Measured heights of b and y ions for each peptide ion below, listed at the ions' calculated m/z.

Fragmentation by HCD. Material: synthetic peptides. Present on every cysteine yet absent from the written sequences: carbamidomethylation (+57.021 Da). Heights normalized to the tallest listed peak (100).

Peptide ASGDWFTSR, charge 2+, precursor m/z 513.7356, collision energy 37
[510.267, 100] <y_4> | [696.346, 91] <y_5> | [868.395, 55] <y_7> | [363.199, 49] <y_3> | [159.076, 28] <b_2>
[811.373, 19] <y_6> | [955.427, 19] <y_8> | [175.119, 18] <y_1> | [262.151, 13] <y_2> | [331.125, 8] <b_4>
[348.677, 2] <y_5²⁺> | [517.204, 2] <b_5> | [216.098, 1] <b_3>

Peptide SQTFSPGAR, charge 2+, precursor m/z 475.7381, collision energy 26
[735.378, 100] <y_7> | [216.098, 52] <b_2> | [634.331, 42] <y_6> | [487.262, 31] <y_5> | [400.230, 24] <y_4>
[317.146, 12] <b_3> | [175.119, 2] <y_1>

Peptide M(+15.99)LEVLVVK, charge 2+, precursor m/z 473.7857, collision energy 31
[686.445, 100] <y_6> | [147.113, 74] <y_1> | [246.181, 64] <y_2> | [557.402, 47] <y_5> | [345.250, 34] <y_3>
[261.127, 32] <b_2> | [458.334, 31] <y_4> | [390.169, 23] <b_3> | [489.238, 15] <b_4> | [602.322, 11] <b_5>
[701.390, 4] <b_6>

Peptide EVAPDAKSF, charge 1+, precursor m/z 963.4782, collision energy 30
[664.330, 100] <y_6> | [381.213, 39] <y_3> | [735.367, 37] <y_7> | [452.250, 36] <y_4> | [798.399, 23] <b_8>
[583.272, 22] <b_6> | [300.155, 9] <b_3> | [711.367, 9] <b_7> | [229.118, 6] <b_2>

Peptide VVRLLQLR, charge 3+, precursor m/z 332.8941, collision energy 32
[449.303, 100] <y_7²⁺> | [175.119, 51] <y_1> | [399.769, 30] <y_6²⁺> | [642.430, 30] <y_5> | [416.262, 26] <y_3>
[355.245, 20] <b_3> | [288.203, 19] <y_2> | [529.346, 12] <y_4> | [468.329, 6] <b_4> | [199.144, 3] <b_2>

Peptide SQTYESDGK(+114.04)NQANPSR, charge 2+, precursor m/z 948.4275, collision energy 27
[359.204, 100] <y_3> | [1287.604, 57] <y_11> | [1085.545, 56] <y_9> | [786.385, 47] <y_7> | [840.882, 44] <y_14²⁺>
[1416.646, 39] <y_12> | [473.247, 37] <y_4> | [317.146, 30] <b_3> | [216.098, 28] <b_2> | [1200.572, 26] <y_10>
[1537.651, 25] <b_13> | [544.284, 24] <y_5> | [790.358, 16] <y_13²⁺> | [1110.470, 16] <b_9> | [1680.757, 16] <y_14>
[175.119, 12] <y_1> | [672.342, 12] <y_6> | [1423.608, 11] <b_12> | [1579.710, 11] <y_13> | [609.251, 10] <b_5>
[1028.523, 10] <y_8> | [644.305, 9] <y_11²⁺> | [811.310, 9] <b_7> | [1352.571, 8] <b_11>

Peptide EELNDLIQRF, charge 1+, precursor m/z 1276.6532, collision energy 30
[676.414, 100] <y_5> | [1018.568, 31] <y_8> | [1111.574, 23] <b_9> | [714.330, 17] <b_6> | [601.246, 13] <b_5>
[1147.611, 11] <y_9> | [563.330, 8] <y_4> | [259.092, 5] <b_2> | [322.187, 5] <y_2> | [450.246, 5] <y_3>
[791.441, 4] <y_6> | [827.415, 4] <b_7> | [905.484, 4] <y_7>

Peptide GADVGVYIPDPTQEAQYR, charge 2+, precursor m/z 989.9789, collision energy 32
[992.480, 100] <y_8> | [1204.559, 91] <y_10> | [1317.643, 17] <y_11> | [1480.707, 17] <y_12> | [400.183, 12] <b_5>
[662.314, 11] <b_7> | [499.251, 10] <b_6> | [244.093, 9] <b_3> | [343.161, 7] <b_4> | [537.278, 7] <y_4>
[1636.797, 5] <y_14> | [775.398, 4] <b_8> | [175.119, 3] <y_1> | [666.321, 3] <y_5> | [129.066, 2] <b_2>
[602.783, 2] <y_10²⁺> | [794.379, 2] <y_6> | [1107.506, 2] <y_9> | [1579.775, 2] <y_13>

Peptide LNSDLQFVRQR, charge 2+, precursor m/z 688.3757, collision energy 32
[473.783, 100] <y_7²⁺> | [175.119, 17] <y_1> | [228.134, 17] <b_2> | [430.193, 8] <b_4>